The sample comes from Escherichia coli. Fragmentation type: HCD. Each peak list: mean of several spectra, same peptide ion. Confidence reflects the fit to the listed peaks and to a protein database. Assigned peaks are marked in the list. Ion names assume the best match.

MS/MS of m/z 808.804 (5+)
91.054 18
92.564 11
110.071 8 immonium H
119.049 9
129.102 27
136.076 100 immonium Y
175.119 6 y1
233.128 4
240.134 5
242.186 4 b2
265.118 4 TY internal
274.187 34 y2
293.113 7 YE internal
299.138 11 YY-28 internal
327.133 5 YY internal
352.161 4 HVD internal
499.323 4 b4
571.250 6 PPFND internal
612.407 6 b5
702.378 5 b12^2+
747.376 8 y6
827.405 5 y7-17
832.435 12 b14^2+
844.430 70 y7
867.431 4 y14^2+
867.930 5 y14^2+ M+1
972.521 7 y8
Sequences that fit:
1. LKKEIPDEVHVDPYLCTYYYEINNQKPPFNDVR | 90%
Modifications: none | Backbone bonds with an ion: 11 of 32 | Protein: Periplasmic oligopeptide-binding protein OppA (oppA, P23843) | Position in protein: 282-314 | Organism: Escherichia coli